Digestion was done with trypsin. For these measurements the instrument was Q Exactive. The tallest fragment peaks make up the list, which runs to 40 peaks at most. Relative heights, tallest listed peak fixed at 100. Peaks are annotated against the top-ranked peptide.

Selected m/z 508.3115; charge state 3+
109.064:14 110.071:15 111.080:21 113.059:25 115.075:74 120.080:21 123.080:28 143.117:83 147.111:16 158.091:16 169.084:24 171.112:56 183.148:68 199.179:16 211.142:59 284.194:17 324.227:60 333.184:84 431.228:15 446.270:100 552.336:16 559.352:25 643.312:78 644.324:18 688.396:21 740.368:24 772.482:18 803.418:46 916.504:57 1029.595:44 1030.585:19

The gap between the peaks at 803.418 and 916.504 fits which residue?
It works out to 113.086, which fits leucine or isoleucine (L/I) (residue mass 113.084).

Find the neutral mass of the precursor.
1521.913 Da, where the mass equals 3 times (m/z − 1.00728).

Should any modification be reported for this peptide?
Modifications to report: none.

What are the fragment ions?
143.12 → a2
158.09 → y1-NH3
171.11 → b2
183.15 → int LP-CO
211.14 → int LP
284.19 → b3
324.23 → int ILP
333.18 → y3
446.27 → y4
552.34 → int PIILD
559.35 → y5
688.40 → y6
803.42 → y7
916.50 → y8
1029.60 → y9

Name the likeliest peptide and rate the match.
GILPIILDELISAR
Conf.: very high, 99%

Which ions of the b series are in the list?
b2 and b3.

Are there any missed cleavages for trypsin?
No site was missed.

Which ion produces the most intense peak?
The peak at m/z 446.270 is the ion y4, which here means the last 4 residues (ISAR), charge 1+.

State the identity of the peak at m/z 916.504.
Ion y8 is the peak at m/z 916.504: the last 8 residues (LDELISAR), charge 1+.